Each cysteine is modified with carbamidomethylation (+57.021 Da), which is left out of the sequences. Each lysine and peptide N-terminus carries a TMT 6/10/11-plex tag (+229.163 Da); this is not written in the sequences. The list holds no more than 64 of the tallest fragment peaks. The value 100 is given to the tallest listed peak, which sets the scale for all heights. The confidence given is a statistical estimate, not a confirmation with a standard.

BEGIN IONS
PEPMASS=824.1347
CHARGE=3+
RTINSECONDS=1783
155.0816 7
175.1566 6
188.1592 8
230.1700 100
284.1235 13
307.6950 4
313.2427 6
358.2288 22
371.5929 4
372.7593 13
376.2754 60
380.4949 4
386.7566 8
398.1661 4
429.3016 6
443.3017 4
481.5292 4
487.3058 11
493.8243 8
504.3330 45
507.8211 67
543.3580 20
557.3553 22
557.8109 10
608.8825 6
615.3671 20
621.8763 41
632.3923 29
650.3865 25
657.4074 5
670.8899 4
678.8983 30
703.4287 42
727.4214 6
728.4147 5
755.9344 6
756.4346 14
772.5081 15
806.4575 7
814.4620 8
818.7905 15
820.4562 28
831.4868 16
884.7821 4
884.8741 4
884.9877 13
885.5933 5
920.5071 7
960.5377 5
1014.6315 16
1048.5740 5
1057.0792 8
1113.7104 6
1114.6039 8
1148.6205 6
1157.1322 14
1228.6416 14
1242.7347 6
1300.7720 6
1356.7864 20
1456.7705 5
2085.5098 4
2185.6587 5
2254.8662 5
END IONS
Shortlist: {"QGKLEVEGGPGEQAQQK": "99%"}
Elemental formula: C98[13C]12H183N26[15N]3O34
Explained intensity: 78%
Bond coverage: 15 of 16
From protein: Transcription elongation factor A protein-like 5 (Tceal5, Q8CCT4)
Precursor neutral mass: 2469.382 Da
Residues the ladder does not order: G2-K3
Marked peaks: 376.2754 is y1+, 504.3330 is y2+, 632.3923 is y3+, 703.4287 is y4+, 831.4868 is y5+, 960.5377 is y6+, 1114.6039 is y8+, 557.8109 is y8++, 1228.6416 is y10+, 1456.7705 is y12+, 1057.0792 is y16++, 358.2288 is b1+, 772.5081 is b3+, 386.7566 is b3++, 885.5933 is b4+, 443.3017 is b4++, 1014.6315 is b5+, 507.8211 is b5++, 1113.7104 is b6+, 557.3553 is b6++, 1242.7347 is b7+, 621.8763 is b7++, 650.3865 is b8++, 1356.7864 is b9+, 678.8983 is b9++, 727.4214 is b10++, 755.9344 is b11++, 820.4562 is b12++, 487.3058 is y2-NH3+, 615.3671 is y3-NH3+, 814.4620 is y5-NH3+, 1048.5740 is y16-NH3++, 155.0816 is internal GP, 284.1235 is internal PGE, 230.1700 is cleaved tag

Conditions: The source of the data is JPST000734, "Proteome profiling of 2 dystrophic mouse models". This one is from Mus musculus. Sample details: strain: C57BL/6 background; material: tibialis anterior muscle; health: mixed: healthy and Duchenne muscular dystrophy models; multiplexed genotypes: wild type, mdx, mdx52 (3 mice each); fraction: IEF fraction 72. Digestion enzyme: trypsin. Fragmentation was carried out by HCD, with Q Exactive as the instrument.